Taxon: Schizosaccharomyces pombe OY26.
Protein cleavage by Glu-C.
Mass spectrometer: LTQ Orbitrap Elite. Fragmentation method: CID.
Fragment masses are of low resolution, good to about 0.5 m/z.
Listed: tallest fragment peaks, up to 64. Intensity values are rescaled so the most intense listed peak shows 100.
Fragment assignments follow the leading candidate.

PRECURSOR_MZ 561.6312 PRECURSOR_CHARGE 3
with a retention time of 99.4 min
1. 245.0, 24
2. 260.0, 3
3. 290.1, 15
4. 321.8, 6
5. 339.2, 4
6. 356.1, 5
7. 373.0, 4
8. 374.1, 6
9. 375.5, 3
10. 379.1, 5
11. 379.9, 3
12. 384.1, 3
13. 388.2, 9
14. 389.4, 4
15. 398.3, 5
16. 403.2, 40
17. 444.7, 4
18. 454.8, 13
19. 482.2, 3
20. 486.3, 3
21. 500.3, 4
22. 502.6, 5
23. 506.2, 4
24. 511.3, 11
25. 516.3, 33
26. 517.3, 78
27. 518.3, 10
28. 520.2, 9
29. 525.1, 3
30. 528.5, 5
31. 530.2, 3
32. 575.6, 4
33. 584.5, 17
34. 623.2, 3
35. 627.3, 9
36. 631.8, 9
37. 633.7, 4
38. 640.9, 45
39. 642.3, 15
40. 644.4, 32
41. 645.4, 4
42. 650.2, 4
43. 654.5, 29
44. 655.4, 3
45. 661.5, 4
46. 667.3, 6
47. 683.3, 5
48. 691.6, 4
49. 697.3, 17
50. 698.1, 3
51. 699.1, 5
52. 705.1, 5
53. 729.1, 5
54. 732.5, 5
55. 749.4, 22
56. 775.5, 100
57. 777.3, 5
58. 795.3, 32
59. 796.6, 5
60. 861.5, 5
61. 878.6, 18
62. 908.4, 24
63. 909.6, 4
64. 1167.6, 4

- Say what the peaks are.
  290.1 [y2+]; 403.2 [y3+]; 516.3 [y4+]; 644.4 [y5+]; 388.2 [y6++]; 444.7 [y7++]; 795.3 [b7+]; 398.3 [b7++]; 908.4 [b8+]; 454.8 [b8++]; 520.2 [b9++]; 1167.6 [b10+]; 584.5 [b10++]; 640.9 [b11++]; 697.3 [b12++]; 517.3 [b13+++]; 627.3 [y5-NH3+]; 777.3 [b7-H2O+]; 631.8 [b11-H2O++]; 775.5 [b13++ or y6+]; 645.4 [y5+ isotope]; 909.6 [b8+ isotope]

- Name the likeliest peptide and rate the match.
  1. SYKDSTLIMQLLRD (99%)

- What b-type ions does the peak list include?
  b7, b8, b9, b10, b11, b12 and b13.

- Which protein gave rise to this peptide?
  Checkpoint signal transducer rad24 (rad24, P42656), residues 215 to 228; number of other genes with the same peptide: 1.

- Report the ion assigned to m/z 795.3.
  What appears at m/z 795.3 is b7+, namely the first 7 residues (SYKDSTL), charge 1+.

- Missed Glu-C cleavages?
  The peptide contains none.